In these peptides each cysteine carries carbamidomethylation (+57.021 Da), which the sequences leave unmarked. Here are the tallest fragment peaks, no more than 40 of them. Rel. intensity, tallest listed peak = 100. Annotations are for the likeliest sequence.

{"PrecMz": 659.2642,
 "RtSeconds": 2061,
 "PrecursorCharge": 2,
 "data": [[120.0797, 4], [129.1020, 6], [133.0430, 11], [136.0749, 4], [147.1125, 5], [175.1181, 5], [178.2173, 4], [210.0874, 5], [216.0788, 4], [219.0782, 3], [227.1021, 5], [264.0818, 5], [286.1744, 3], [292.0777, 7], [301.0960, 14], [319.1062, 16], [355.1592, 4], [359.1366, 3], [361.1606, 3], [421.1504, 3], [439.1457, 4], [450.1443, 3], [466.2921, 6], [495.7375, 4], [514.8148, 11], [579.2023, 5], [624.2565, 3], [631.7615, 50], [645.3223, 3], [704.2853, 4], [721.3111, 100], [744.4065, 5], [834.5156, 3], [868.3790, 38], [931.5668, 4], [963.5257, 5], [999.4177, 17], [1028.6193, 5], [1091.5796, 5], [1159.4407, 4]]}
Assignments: y1 +R 175.1181 | y5 624.2565 | y6 +P 721.3111 | y6 2+ 361.1606 | y7 +F 868.3790 | y8 +M 999.4177 | y9 +C 1159.4407 | b3 +GTC 319.1062 | b4 +M 450.1443 | y6-NH3 704.2853 | b3-H2O 301.0960 | b5-H2O 579.2023 | internal SM 219.0782 | internal CM-CO 264.0818 | internal CM 292.0777 | internal CMF 439.1457 | F immonium 120.0797 | C(cam) immonium 133.0430
Top candidate: GTCMFPSMCAR 99%
Modified residues: only the fixed ones; Elemental formula: C52H84N16O16S4; Explained intensity: 63%; Bond coverage: 6 of 10; Order not shown by the fragments: G1-T2, S7-A10

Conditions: Experimental condition: run type: standard; material: synthetic tryptic peptide pool. How were the spectra acquired? On Orbitrap Fusion ETD, using HCD. These are synthetic peptides, not a digest.